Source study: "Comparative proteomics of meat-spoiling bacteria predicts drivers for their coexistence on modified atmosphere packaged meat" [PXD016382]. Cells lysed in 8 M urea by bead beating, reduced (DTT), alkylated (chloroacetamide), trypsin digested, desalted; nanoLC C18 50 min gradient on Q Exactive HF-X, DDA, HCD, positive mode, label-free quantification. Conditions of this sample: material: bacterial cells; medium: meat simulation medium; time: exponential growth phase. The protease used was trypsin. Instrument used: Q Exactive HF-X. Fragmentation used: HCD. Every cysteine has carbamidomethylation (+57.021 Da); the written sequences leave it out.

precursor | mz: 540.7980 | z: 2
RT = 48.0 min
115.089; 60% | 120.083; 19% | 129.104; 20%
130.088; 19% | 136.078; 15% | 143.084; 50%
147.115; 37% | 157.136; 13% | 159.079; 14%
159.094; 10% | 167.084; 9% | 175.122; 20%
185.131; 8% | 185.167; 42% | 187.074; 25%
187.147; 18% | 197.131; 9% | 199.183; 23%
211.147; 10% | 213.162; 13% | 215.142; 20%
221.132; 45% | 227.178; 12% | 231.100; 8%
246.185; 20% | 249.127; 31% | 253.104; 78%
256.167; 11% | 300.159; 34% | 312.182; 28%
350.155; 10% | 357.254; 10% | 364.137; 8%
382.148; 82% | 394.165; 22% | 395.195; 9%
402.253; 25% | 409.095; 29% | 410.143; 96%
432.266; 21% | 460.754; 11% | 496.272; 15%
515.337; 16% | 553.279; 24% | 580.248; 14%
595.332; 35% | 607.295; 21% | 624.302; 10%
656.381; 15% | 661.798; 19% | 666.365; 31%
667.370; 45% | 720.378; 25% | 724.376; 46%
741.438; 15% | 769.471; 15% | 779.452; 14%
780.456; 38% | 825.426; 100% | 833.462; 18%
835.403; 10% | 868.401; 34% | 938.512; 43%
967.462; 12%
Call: AALTEYWVK
Match confidence: very strong, 99%
Mass error: +15.1 ppm
Bonds covered: 7 of 8
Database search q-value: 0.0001
Source protein: Pseudouridine synthase (CKN69_08115, A0A2R8A017)
Order not shown by the fragments: none
Identified fragments: 147.12 = y1, 246.19 = y2, 432.27 = y3, 595.33 = y4, 724.38 = y5, 825.43 = y6, 938.51 = y7, 143.08 = b2, 256.17 = b3, 835.40 = b7, 129.10 = y1-H2O, 130.09 = y1-NH3, 460.75 = y7-H2O++, 496.27 = y8-H2O++, 115.09 = a2, 394.17 = internal TEY, 580.25 = internal TEYW, 136.08 = Y immonium, 159.09 = W immonium